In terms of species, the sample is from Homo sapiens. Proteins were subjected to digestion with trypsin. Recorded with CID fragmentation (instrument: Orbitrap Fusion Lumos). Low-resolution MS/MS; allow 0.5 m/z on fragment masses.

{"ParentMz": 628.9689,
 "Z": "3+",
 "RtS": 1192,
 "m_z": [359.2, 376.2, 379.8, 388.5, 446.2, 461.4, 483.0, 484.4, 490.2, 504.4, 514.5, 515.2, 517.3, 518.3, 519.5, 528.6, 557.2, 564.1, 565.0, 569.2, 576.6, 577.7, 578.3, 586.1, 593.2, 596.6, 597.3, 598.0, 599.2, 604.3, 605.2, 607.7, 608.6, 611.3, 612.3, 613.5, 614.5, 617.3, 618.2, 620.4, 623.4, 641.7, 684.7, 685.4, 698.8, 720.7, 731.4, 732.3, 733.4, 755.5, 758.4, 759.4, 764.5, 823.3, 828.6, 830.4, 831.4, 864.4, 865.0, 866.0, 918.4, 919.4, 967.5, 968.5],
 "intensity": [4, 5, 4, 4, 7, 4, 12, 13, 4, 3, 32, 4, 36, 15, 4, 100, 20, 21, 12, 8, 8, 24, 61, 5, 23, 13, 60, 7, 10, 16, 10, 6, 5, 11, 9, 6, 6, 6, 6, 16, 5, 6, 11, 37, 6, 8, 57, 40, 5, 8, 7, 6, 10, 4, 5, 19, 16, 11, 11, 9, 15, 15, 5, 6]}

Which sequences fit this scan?
[+229.1629]-MENPGC[+57.0215]HVVDASPSR
Confidence: 0.99
Could also be: none in contention

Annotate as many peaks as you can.
359.2: y3; 446.2: y4; 517.3: y5; 731.4: y7; 830.4: y8; 967.5: y9; 484.4: y9++; 490.2: b2; 604.3: b3; 758.4: b5; 918.4: b6; 528.6: b7++; 577.7: b8++; 684.7: b10++; 720.7: b11++; 518.3: y5 iso1

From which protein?
UMP-CMP kinase 2, mitochondrial (CMPK2, Q5EBM0), residues 417 to 431.